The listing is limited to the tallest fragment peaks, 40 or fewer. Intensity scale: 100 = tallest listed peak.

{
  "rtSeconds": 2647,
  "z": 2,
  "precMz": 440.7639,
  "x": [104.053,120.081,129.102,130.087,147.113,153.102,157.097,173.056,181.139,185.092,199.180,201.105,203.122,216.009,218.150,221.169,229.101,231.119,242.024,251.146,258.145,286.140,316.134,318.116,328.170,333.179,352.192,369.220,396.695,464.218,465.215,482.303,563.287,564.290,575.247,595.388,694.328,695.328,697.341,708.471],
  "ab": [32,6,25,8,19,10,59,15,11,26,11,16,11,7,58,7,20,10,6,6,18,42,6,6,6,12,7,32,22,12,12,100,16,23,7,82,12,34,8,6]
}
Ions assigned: y(1) 181.139, y(3) 369.220, y(4) 482.303, y(5) 595.388, y(6) 708.471, b(2) 173.056, b(3) 286.140, y(2)-NH3 251.146, y(3)-NH3 352.192, a(3) 258.145
Interpretation: DGLILTSR(+6.02)
Estimated probability: 99%
Could also be: -
PTMs: a heavy SILAC label on R8 | Elemental formula: C31[13C]6H67N11O13 | Calculated monoisotopic mass: 879.5121 Da | Precursor error: +1.3 ppm | Protein: Parkinson disease protein 7 (PARK7, Q99497) | Residues: 149-156 | Order taken from the database: D1-G2, T6-S7

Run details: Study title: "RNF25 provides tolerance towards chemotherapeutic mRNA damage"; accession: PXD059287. The material is from Homo sapiens. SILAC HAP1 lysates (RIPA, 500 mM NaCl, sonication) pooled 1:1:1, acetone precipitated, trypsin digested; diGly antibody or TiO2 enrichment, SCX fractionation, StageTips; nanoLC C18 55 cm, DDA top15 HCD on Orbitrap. Sample conditions: strain: HAP1; material: cells; dose: 5 µM; time: 4 hours; extract: diGly (ubiquitin remnant) peptide enrichment. Proteins were proteolysed with trypsin. Acquired on Q Exactive Plus with HCD.